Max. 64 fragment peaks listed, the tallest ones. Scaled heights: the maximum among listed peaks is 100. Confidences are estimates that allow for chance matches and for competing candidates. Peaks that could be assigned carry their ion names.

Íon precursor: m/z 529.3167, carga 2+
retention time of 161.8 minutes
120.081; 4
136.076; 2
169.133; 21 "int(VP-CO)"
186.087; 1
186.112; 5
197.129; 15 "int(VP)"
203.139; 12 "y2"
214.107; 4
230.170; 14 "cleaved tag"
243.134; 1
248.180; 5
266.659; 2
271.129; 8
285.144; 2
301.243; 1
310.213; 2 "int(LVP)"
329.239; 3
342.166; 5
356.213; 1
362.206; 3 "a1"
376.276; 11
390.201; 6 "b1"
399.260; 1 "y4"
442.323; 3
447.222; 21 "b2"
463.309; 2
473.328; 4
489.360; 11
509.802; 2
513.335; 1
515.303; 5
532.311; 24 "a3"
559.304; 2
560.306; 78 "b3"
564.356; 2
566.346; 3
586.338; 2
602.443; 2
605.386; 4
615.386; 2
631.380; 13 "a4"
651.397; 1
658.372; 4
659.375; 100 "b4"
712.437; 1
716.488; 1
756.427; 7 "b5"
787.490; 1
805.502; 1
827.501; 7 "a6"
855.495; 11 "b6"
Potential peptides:
1. [TMT6plex]-C[Carbamidomethyl]GLVPVLA [0.98]
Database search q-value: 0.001
Stretches of unproven order: L7-A8

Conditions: The sample originates from Homo sapiens. The sample: material: lung tissue; clinical group: never-smoker lung adenocarcinoma without EGFR or ALK alteration; extract: tryptic peptides, high-pH reversed-phase fraction, global proteome; fraction: 10. enzyme=trypsin. Fragmentation: HCD; instrument: Q Exactive.